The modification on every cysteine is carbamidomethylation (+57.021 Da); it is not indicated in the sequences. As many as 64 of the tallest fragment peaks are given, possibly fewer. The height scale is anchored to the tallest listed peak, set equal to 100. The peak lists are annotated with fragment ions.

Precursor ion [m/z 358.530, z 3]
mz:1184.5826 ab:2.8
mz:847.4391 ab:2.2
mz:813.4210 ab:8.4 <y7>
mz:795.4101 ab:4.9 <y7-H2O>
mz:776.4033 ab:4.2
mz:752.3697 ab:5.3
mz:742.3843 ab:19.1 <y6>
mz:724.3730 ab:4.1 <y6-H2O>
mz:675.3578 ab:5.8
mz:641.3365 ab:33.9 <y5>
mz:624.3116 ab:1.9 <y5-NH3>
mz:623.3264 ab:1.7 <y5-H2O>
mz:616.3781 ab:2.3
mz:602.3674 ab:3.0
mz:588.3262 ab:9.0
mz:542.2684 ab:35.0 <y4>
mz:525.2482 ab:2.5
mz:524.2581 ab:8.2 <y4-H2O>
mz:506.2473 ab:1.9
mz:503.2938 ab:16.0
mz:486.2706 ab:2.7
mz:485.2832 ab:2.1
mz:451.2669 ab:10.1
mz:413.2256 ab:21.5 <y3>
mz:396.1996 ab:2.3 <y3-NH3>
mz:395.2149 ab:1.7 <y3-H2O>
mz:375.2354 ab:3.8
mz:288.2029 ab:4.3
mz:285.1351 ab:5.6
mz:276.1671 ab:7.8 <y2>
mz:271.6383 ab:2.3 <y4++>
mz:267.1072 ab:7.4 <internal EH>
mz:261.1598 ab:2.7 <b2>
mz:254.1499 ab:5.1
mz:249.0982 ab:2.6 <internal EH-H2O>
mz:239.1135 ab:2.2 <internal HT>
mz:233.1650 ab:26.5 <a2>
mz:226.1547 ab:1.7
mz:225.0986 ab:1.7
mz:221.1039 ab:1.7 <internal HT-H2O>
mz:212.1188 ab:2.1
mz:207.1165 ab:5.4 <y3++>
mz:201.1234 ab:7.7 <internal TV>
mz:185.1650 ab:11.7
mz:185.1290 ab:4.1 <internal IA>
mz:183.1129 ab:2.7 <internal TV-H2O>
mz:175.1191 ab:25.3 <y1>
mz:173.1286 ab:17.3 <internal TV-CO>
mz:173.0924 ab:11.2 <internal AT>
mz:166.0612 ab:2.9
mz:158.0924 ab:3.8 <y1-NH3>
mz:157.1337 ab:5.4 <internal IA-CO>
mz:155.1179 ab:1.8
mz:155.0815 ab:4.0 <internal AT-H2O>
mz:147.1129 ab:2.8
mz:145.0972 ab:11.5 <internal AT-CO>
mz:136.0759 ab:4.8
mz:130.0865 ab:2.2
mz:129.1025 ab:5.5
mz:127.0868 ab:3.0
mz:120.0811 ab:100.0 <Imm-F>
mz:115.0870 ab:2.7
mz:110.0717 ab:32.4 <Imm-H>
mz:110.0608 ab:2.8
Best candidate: FIATVEHTR
Conf.: 0.99
Mods: none | Chemical formula: C48H76N14O14 | Calculated mass: 1072.5665 Da | Backbone bonds with an ion: 7 of 8 | Order not fixed by the main ion series: F1-I2

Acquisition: Organisms in this study: Spodoptera frugiperda and Trichoplusia ni. Sample conditions: strain: Sf21; material: cells; extract: tryptic peptides, high pH reversed-phase prefractionated; method: MaxQuant Andromeda peak list, HCD FTMS. Protein cleavage by trypsin. Peaks come from MaxQuant's processed lists, in which most multiply charged fragments are given as 1+.